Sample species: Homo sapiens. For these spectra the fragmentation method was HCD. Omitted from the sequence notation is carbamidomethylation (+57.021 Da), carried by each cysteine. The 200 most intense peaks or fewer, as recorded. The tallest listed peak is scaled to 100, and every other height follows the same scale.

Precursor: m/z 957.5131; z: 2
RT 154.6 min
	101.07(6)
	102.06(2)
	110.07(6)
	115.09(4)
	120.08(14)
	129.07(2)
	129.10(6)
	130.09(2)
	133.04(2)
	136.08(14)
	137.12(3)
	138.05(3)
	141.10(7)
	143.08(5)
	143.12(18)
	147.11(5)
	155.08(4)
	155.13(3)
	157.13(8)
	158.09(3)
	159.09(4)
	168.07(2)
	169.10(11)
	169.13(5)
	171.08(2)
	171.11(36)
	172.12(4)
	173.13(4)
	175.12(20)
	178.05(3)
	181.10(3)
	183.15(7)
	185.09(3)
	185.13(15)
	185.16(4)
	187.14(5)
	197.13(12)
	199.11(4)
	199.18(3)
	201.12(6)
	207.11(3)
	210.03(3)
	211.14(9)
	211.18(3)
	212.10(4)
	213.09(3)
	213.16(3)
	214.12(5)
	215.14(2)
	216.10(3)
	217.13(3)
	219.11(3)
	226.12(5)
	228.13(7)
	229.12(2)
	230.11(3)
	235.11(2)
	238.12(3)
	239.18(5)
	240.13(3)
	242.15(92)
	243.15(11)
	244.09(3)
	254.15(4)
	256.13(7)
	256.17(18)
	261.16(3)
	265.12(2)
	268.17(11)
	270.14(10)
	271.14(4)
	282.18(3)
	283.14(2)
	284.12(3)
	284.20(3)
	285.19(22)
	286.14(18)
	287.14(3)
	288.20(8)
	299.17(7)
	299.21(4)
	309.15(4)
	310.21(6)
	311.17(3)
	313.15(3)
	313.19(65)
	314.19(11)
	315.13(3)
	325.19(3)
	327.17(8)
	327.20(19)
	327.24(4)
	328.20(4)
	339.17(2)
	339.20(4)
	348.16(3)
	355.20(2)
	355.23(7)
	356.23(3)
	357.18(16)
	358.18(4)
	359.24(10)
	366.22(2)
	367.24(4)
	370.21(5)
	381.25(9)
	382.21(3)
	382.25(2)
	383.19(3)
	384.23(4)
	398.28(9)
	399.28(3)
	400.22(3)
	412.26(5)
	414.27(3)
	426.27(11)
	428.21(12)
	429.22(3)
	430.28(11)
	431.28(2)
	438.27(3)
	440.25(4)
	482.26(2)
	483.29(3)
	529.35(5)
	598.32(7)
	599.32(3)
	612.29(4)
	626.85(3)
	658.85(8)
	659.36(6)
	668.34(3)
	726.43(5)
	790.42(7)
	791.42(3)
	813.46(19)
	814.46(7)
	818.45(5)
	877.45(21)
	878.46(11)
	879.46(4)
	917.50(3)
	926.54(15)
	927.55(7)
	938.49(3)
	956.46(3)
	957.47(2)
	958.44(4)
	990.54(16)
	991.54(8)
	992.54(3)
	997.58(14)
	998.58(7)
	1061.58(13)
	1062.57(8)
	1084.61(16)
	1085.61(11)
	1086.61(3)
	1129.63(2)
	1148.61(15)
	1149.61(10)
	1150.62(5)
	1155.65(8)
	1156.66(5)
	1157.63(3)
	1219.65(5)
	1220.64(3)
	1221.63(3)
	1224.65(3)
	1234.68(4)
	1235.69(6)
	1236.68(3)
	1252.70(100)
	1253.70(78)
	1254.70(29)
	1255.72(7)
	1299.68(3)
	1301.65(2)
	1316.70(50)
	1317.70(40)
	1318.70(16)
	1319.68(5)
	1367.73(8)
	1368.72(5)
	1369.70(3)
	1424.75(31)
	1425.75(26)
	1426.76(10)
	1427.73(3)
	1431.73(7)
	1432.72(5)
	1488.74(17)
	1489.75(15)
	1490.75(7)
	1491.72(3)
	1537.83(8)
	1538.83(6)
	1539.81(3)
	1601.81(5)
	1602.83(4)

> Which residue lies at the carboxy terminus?
R, that is, arginine.

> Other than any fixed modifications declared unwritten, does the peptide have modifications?
Yes. Modification(s): oxidation on M15.

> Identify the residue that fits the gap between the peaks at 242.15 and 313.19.
The gap amounts to 71.04; the matching residue is alanine (A) at residue mass 71.04.

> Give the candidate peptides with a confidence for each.
* AVAALGDPASALSNM(+15.99)VAALR [confident, 99%]

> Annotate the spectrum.
143.12 is a2, 158.09 is y1-NH3, 171.11 is b2, 172.12 is b2 13C, 175.12 is y1, 212.10 is ASA-H2O internal, 230.11 is ASA internal, 238.12 is PAS-H2O internal, 242.15 is b3, 243.15 is b3 13C, 256.13 is PAS internal, 256.17 is AAL internal, 284.12 is DPA internal, 285.19 is a4, 286.14 is LGD internal, 287.14 is LGD internal 13C, 288.20 is y2, 313.19 is b4, 314.19 is b4 13C, 327.17 is PASA internal, 355.23 is VAAL internal, 357.18 is ALGD internal, 359.24 is y3, 383.19 is LGDP internal, 398.28 is a5, 399.28 is a5 13C, 426.27 is b5, 430.28 is y4, 431.28 is y4 13C, 483.29 is b6, 529.35 is y5, 598.32 is b7, 599.32 is b7 13C, 626.85 is y13-CH4SO²⁺, 658.85 is y13²⁺, 659.36 is y13²⁺ 13C, 726.43 is y7-CH4SO, 790.42 is y7, 791.42 is y7 13C, 813.46 is y8-CH4SO, 814.46 is y8-CH4SO 13C, 877.45 is y8, 878.46 is y8 13C, 879.46 is y8 13C2, 926.54 is y9-CH4SO, 990.54 is y9, 991.54 is y9 13C, 992.54 is y9 13C2, 997.58 is y10-CH4SO, 998.58 is y10-CH4SO 13C, 1061.58 is y10, 1062.57 is y10 13C, 1084.61 is y11-CH4SO, 1085.61 is y11-CH4SO 13C, 1086.61 is y11-CH4SO 13C2, 1148.61 is y11, 1149.61 is y11 13C, 1150.62 is y11 13C2, 1155.65 is y12-CH4SO, 1156.66 is y12-CH4SO 13C, 1219.65 is y12, 1252.70 is y13-CH4SO, 1253.70 is y13-CH4SO 13C, 1254.70 is y13-CH4SO 13C2, 1316.70 is y13, 1317.70 is y13 13C, 1318.70 is y13 13C2, 1367.73 is y14-CH4SO, 1424.75 is y15-CH4SO, 1425.75 is y15-CH4SO 13C, 1426.76 is y15-CH4SO 13C2, 1431.73 is y14, 1432.72 is y14 13C, 1488.74 is y15, 1489.75 is y15 13C, 1490.75 is y15 13C2, 1537.83 is y16-CH4SO, 1538.83 is y16-CH4SO 13C

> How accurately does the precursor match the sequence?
+4.0 ppm, based on a calculated m/z of 957.5093.

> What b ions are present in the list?
b2, b3, b4, b5, b6 and b7.

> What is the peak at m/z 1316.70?
m/z 1316.70 is identified as y13, representing the last 13 residues (PASALSNMVAALR), charge 1+.

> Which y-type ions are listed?
y1, y2, y3, y4, y5, y7, y8, y9, y10, y11, y12, y13, y14 and y15.